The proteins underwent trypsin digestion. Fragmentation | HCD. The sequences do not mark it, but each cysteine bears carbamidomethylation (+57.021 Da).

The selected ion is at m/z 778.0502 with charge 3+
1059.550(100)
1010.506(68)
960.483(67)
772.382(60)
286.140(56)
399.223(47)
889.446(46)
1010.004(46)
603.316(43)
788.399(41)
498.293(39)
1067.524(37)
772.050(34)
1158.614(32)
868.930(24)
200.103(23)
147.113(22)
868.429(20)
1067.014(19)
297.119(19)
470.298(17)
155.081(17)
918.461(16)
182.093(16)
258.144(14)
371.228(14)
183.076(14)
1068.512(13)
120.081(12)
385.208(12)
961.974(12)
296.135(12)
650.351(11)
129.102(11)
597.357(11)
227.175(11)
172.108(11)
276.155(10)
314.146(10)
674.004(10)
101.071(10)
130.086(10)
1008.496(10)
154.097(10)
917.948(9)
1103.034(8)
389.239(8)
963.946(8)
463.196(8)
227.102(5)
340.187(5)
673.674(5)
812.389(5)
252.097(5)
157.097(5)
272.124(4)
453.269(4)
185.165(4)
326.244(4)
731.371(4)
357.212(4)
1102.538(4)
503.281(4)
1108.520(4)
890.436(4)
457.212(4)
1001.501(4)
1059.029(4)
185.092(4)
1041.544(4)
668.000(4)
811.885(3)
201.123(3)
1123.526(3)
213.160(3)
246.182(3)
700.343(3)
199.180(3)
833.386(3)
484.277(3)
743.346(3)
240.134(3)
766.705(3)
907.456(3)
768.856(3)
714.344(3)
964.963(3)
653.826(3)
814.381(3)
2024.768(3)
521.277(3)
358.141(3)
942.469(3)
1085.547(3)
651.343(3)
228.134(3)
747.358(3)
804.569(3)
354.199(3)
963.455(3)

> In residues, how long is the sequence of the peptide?
Number of residues: 20.

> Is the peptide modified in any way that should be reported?
No modification to report.

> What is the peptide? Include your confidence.
QANPSVLERDVDTQEFNLEK
Posterior probability: 0.99

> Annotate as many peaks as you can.
101.071 [a1]; 120.081 [imm F]; 129.102 [y1-18]; 130.086 [y1-17]; 147.113 [y1]; 172.108 [a2]; 182.093 [b2-18]; 183.076 [b2-17]; 200.103 [b2]; 258.144 [y2-18]; 276.155 [y2]; 296.135 [b3-18]; 297.119 [b3-17]; 314.146 [b3]; 371.228 [y3-18]; 389.239 [y3]; 503.281 [y4]; 650.351 [y5]; 653.826 [b12-18^2]; 673.674 [y17^3]; 674.004 [y17^3 iso1]; 747.358 [y12^2]; 772.050 [p-18^3]; 772.382 [p-17^3]; 811.885 [y13^2]; 812.389 [y13^2 iso1]; 833.386 [b15-17^2]; 868.429 [y14^2]; 868.930 [y14^2 iso1]; 889.446 [y7-18]; 907.456 [y7]; 963.455 [b17-18^2]; 963.946 [b17-17^2]; 1001.501 [y17-17^2]; 1008.496 [y8]; 1010.004 [y17^2]; 1010.506 [y17^2 iso1]; 1067.014 [y18^2]; 1067.524 [y18^2 iso1]; 1102.538 [y19^2]; 1103.034 [y19^2 iso1]; 1123.526 [y9]